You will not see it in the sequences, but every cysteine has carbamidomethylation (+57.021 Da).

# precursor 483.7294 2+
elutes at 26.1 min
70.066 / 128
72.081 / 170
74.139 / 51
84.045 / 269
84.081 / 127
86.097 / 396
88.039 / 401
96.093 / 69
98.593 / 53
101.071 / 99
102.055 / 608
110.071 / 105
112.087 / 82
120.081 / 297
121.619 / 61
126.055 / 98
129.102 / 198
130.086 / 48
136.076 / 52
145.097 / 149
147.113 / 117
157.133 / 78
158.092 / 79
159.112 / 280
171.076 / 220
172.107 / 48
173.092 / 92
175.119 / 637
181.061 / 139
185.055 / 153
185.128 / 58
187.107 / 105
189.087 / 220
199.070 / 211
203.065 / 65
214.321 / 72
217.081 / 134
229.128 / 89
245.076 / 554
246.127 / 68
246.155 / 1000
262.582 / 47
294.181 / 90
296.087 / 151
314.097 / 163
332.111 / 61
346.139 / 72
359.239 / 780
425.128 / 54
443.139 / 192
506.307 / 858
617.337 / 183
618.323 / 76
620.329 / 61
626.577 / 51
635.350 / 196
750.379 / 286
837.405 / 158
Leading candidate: ESDEFIAR (very high)
Modifications: none; Calculated monoisotopic mass: 965.4454 Da; Explained intensity: 73%; Bond coverage: 7 of 7; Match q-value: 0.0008; Protein match: Triosephosphate isomerase (ASPBRDRAFT_165916, A0A1L9UZR2); Protein positions: 103-110; Precursor neutral mass: 965.444 Da; Order not shown by the fragments: none
Peak labels: y1 at 175.119, y2 at 246.155, y3 at 359.239, y4 at 506.307, y5 at 635.350, y6 at 750.379, y7 at 837.405, b2 at 217.081, b3 at 332.111, y1-NH3 at 158.092, y2-NH3 at 229.128, y5-H2O at 617.337, y5-NH3 at 618.323, b2-H2O at 199.070, b3-H2O at 314.097, b4-H2O at 443.139, a1 at 102.055, a2 at 189.087, int. IA-CO at 157.133, int. SD-H2O at 185.055, int. IA at 185.128, int. SD at 203.065, int. DE at 245.076, imm. E-H2O at 84.045, imm. L/I at 86.097, imm. D at 88.039, imm. R-NH3 at 112.087, imm. F at 120.081

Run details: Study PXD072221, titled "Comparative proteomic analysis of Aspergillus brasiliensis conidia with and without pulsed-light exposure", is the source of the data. The analysed material came from Aspergillus brasiliensis CBS 101740. Recorded for this sample: strain: CBS 101740; material: conidia; treatment: pulsed light; dose: 1.24 J/cm2. Enzyme used for proteolysis: trypsin. Spectra were acquired on Q Exactive HF.